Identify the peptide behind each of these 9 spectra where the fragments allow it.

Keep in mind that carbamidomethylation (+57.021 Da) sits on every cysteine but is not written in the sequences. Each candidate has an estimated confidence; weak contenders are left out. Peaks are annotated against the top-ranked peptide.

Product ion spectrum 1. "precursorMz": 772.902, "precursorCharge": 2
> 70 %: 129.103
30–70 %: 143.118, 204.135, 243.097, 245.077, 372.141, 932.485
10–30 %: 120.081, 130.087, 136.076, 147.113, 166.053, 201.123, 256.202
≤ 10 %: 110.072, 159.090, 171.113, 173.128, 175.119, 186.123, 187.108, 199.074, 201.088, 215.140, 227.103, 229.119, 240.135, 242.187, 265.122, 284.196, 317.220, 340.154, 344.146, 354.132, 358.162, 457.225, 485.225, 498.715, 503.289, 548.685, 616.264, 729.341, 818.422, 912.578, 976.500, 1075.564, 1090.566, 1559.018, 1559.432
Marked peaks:
- 147.113: y1 +K
- 204.135: y2 +G
- 317.220: y3 +I
- 932.485: y8
- 243.097: b2 +(+27.99)-VD
- 372.141: b3 +E
- 485.225: b4 +L
- 129.103: y1-H2O
- 130.087: y1-NH3
- 186.123: y2-H2O
- 187.108: y2-NH3
- 354.132: b3-H2O
- 344.146: a3
- 340.154: int(DEL-H2O)
- 358.162: int(DEL)
- 120.081: imm(F)
Suggested sequence: (+27.99)-VDELKPEFQNIGK
Confidence: 90%
Formula: C69H109N17O23
Share of listed intensity explained: 52%
Bonds covered: 7 of 12
Taxon: Sordaria macrospora
Stretches of unproven order: V1-D2, P6-N10

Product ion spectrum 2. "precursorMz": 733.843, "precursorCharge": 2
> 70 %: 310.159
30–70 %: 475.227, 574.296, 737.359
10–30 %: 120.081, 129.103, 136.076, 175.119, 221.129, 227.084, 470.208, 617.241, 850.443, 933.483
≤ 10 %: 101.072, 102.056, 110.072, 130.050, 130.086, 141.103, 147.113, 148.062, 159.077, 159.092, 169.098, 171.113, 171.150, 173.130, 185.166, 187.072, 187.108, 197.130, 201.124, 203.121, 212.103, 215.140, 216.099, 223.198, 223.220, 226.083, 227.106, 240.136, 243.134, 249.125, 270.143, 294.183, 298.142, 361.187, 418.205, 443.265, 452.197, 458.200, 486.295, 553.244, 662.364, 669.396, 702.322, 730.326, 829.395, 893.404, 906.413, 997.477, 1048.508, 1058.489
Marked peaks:
- 175.119: y1 +R
- 361.187: y3 +GE
- 418.205: y4 +G
- 475.227: y5 +G
- 574.296: y6 +V
- 737.359: y7 +Y
- 850.443: y8 +L
- 997.477: y9 +M(+15.99)
- 470.208: b2 +K(+226.08)D
- 617.241: b3 +M(+15.99)
- 730.326: b4 +L
- 458.200: y5-NH3
- 933.483: y9-CH4SO
- 1048.508: y10-CH4SO
- 452.197: b2-H2O
- 553.244: b3-CH4SO
- 829.395: b5-CH4SO
- 159.077: int(GE-CO)
- 187.072: int(GE)
- 102.056: imm(E)
- 136.076: imm(Y)
Suggested sequence: K(+226.08)DM(+15.99)LYVGGGER
Confidence: 85%
Formula: C62H99N17O20S2
Share of listed intensity explained: 52%
Bonds covered: 8 of 10
Taxon: Sordaria macrospora
Stretches of unproven order: K1-D2, G9-E10

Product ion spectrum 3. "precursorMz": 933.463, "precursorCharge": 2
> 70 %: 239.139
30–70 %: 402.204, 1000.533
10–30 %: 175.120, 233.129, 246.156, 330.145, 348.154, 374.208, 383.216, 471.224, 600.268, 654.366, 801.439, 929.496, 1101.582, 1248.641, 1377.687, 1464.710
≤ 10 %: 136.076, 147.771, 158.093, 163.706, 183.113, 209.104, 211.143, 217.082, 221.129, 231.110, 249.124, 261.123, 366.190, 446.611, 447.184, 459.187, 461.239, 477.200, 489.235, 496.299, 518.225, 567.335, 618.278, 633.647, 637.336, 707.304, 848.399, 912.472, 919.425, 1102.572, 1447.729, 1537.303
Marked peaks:
- 175.120: y1 +R
- 246.156: y2 +A
- 383.216: y3 +H
- 496.299: y4 +L
- 567.335: y5 +A
- 654.366: y6 +S
- 801.439: y7 +F
- 929.496: y8 +Q
- 1000.533: y9 +A
- 1101.582: y10 +T
- 1248.641: y11 +F
- 1377.687: y12 +E
- 1464.710: y13 +S
- 239.139: b2 +(+27.99)-LP
- 402.204: b3 +Y
- 489.235: b4 +S
- 618.278: b5 +E
- 158.093: y1-NH3
- 366.190: y3-NH3
- 637.336: y6-NH3
- 912.472: y8-NH3
- 221.129: b2-H2O
- 471.224: b4-H2O
- 600.268: b5-H2O
- 919.425: b8-H2O
- 211.143: a2
- 374.208: a3
- 461.239: a4
- 209.104: int(HA)
- 217.082: int(SE)
- 233.129: int(PY-CO)
- 249.124: int(FT)
- 261.123: int(PY)
- 330.145: int(PYS-H2O)
- 348.154: int(PYS)
- 477.200: int(PYSE)
- 136.076: imm(Y)
Suggested sequence: (+27.99)-LPYSEFTAQFSALHAR
Confidence: 90%
Formula: C86H124N22O25
Share of listed intensity explained: 94%
Bonds covered: 14 of 15
Taxon: Sordaria macrospora
Stretches of unproven order: L1-P2

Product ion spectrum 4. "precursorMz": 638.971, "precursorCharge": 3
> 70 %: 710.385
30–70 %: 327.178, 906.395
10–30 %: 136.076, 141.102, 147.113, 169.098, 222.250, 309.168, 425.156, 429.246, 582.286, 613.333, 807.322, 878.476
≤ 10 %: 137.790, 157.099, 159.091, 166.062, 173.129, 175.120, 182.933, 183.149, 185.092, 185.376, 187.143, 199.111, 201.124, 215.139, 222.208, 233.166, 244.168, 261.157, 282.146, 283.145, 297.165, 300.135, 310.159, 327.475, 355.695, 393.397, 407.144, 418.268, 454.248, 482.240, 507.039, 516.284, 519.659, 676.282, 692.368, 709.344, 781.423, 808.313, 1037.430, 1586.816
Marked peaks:
- 147.113: y1 +K
- 261.157: y2 +N
- 429.246: y4 +PA
- 516.284: y5 +S
- 613.333: y6 +P
- 710.385: y7 +P
- 355.695: y7 2+
- 781.423: y8 +A
- 878.476: y9 +P
- 425.156: b3 +RS(+79.97)T
- 676.282: b6 +PPG
- 807.322: b7 +M
- 906.395: b8 +V
- 1037.430: b9 +M
- 692.368: y7-H2O
- 327.178: b3-H3PO4
- 407.144: b3-H2O
- 709.344: b7-H3PO4
- 141.102: int(PA-CO)
- 157.099: int(PS-CO)
- 169.098: int(PA)
- 185.092: int(PS)
- 282.146: int(PPS)
Suggested sequence: RS(+79.97)TPPGMVMPAPPSPANK
Confidence: 50%
Other possibilities: RST(+79.97)PPGMVMPAPPSPANK (prob. 45%)
Too few site-determining ions to place the modification firmly.
Taxon: Sordaria macrospora

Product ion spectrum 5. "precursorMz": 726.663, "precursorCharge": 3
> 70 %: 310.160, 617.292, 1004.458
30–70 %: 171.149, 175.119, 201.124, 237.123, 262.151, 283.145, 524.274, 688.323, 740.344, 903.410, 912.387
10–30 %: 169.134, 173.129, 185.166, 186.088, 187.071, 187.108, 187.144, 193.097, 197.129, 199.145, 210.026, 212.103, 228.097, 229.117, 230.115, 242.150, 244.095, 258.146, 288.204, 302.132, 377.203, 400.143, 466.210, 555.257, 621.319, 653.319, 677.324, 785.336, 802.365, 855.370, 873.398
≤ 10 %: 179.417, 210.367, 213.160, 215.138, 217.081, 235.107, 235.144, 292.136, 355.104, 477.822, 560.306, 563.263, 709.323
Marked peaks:
- 377.203: y3 +TEK
- 524.274: y4 +F
- 653.319: y5 +E
- 740.344: y6 +S
- 903.410: y7 +Y
- 1004.458: y8 +T
- 555.257: b3 +AEK(+226.08)
- 855.370: b6 +GNE
- 912.387: b7 +G
- 258.146: y2-H2O
Suggested sequence: AEK(+226.08)GNEGYVTYSEFTEK
Confidence: 90%
Formula: C96H140N22O34S
Share of listed intensity explained: 26%
Bonds covered: 9 of 16
Taxon: Sordaria macrospora
Stretches of unproven order: A1-K3, G4-E6, Y8-V9, T15-K17

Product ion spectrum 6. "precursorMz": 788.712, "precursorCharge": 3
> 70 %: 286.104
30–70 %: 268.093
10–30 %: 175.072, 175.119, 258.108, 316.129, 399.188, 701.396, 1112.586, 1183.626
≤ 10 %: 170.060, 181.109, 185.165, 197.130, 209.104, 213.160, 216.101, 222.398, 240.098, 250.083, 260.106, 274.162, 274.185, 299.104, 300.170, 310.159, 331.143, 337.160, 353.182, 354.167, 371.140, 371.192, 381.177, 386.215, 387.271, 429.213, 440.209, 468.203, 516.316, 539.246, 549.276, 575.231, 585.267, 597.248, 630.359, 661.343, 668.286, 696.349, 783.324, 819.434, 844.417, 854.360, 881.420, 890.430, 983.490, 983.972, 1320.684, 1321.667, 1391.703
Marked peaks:
- 175.119: y1 +R
- 274.185: y2 +V
- 387.271: y3 +L
- 516.316: y4 +E
- 597.248: y11-NH3 2+
Suggested sequence: SLCHDLGEKLGCGAM(+15.99)MAELVR at M+1
Confidence: 25%
Other possibilities: SLCHDLGEKLGCGAMM(+15.99)AELVR at M+1 (prob. 25%)
Too few site-determining ions to place the modification firmly.

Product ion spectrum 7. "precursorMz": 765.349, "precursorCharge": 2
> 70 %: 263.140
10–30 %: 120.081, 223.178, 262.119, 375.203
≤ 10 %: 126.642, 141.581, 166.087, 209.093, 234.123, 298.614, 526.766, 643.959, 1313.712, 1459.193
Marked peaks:
- 166.087: y1 +F
- 263.140: y2 +P
- 262.119: b2 +NF
- 375.203: b3 +L
- 234.123: a2
- 120.081: imm(F)
Suggested sequence: NFLFQGDWMQPF
Confidence: 80%

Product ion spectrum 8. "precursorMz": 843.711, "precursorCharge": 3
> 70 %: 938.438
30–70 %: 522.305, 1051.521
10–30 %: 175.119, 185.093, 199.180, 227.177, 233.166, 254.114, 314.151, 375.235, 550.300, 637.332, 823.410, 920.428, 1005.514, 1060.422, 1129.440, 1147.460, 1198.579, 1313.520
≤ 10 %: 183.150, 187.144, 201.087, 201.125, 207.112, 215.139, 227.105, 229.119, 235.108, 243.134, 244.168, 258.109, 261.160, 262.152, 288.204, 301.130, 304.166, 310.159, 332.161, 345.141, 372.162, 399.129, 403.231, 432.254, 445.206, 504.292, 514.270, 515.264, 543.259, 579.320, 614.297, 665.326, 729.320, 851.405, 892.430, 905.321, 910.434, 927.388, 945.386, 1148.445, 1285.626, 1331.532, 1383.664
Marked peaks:
- 175.119: y1 +R
- 288.204: y2 +L
- 375.235: y3 +S
- 522.305: y4 +F
- 637.332: y5 +D
- 823.410: y6 +W
- 938.438: y7 +S(+27.99)
- 1051.521: y8 +L
- 1198.579: y9 +F
- 1285.626: y10 +S
- 243.134: b2 +IE
- 543.259: b4 +YH
- 614.297: b5 +A
- 729.320: b6 +D
- 945.386: b8 +DT
- 1060.422: b9 +D
- 1147.460: b10 +S
- 1331.532: b12 +PS
- 504.292: y4-H2O
- 920.428: y7-H2O
- 927.388: b8-H2O
- 1129.440: b10-H2O
- 1313.520: b12-H2O
- 215.139: a2
- 515.264: a4
- 185.093: int(SP)
- 201.125: int(SL)
- 207.112: int(SF-CO)
- 229.119: int(LS(+27.99))
- 233.166: int(FL-CO)
- 235.108: int(SF)
- 261.160: int(FL)
- 301.130: int(YH)
- 314.151: int(PSF-H2O)
- 332.161: int(PSF)
Suggested sequence: IEYHADDTDSPSFLS(+27.99)WDFSLR
Confidence: 85%
Formula: C114H157N27O39
Share of listed intensity explained: 77%
Bonds covered: 17 of 20
Taxon: Sordaria macrospora
Stretches of unproven order: I1-E2, Y3-H4, D7-T8

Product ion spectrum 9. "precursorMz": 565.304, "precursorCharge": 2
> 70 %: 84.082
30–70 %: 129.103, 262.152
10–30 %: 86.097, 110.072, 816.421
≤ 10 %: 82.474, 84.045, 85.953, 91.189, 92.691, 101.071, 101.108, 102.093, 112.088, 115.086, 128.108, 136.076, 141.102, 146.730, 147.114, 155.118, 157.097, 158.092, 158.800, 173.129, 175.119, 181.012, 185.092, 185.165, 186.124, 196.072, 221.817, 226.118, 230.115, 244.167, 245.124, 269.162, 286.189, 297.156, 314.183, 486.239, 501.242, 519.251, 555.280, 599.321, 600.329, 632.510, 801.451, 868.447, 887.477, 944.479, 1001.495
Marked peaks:
- 175.119: y1 +R
- 262.152: y2 +S
- 519.251: y5 +AAD
- 816.421: y8 +PSL
- 944.479: y10 +GA
- 1001.495: y11 +G
- 186.124: b2 +KG
- 314.183: b4 +GA
- 868.447: b10
- 158.092: y1-NH3
- 245.124: y2-NH3
- 501.242: y5-H2O
- 226.118: b3-NH3
- 297.156: b4-NH3
- 101.108: a1
- 286.189: a4
- 157.097: int(PS-CO)
- 185.092: int(PS)
- 555.280: int(PSLAAD)
- 84.082: imm(K-NH3)
- 86.097: imm(L/I)
- 112.088: imm(R-NH3)
Suggested sequence: KGGAPSLAADSR
Confidence: 99%
Formula: C46H80N16O17
Share of listed intensity explained: 72%
Bonds covered: 6 of 11
Taxon: Sordaria macrospora
Stretches of unproven order: G3-A4, P5-L7, A8-D10

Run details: Taxon: Sordaria macrospora. Proximity labeling (BioID) with a smaller miniTurboID biotin ligase was tested in the filamentous fungus Sordaria macrospora, using the STRIPAK interactor SCI1 as bait. Strains expressing SCI1-TurboID, SCI1-miniTurboID (complementing a sci1 deletion) or free TurboID (control) were grown in three biological replicates, and biotinylated proteins were enriched and identified by label-free LC-MS. Protein digestion was performed with trypsin. The mass spectrometer was Q Exactive HF. Fragments with a clear isotope pattern were recalculated as singly charged ions.